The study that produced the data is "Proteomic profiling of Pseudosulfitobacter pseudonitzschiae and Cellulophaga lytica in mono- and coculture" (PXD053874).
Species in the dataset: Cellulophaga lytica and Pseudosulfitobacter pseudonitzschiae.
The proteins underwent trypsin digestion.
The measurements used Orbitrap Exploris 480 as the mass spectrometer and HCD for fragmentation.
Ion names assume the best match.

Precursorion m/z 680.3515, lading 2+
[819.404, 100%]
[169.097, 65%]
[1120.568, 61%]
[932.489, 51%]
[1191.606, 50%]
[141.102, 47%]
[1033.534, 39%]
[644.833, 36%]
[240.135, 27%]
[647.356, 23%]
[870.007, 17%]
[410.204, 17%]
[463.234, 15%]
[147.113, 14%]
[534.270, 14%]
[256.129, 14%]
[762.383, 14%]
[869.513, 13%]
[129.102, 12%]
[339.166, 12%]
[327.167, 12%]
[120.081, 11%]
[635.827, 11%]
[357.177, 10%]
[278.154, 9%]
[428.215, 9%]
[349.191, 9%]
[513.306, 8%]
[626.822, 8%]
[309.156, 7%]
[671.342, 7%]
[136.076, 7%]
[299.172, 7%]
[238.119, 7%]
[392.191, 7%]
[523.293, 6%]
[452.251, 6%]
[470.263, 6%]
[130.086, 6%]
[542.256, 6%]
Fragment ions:
y8	819.404
b2	169.097
y11	1120.568
y9	932.489
y12	1191.606
a2	141.102
y10	1033.534
y13^2+	644.833
b3	240.135
y6	647.356
y8^2+	410.204
y4	463.234
y1	147.113
y5	534.270
internal PAS	256.129
y7	762.383
y1-H2O	129.102
b4	327.167
y13-H2O^2+	635.827
internal PAST	357.177
y2	278.154
b5	428.215
y3	349.191
b4-H2O	309.156
p-H2O^2+	671.342
a4	299.172
internal PAS-H2O	238.119
b6-H2O	523.293
internal PASTI	470.263
y1-NH3	130.086
First choice: APASTIGDLANAMK, 99%
Modified residues: none
Theoretical neutral mass: 1358.6864 Da
Intensity explained: 88%
Stretches of unproven order: none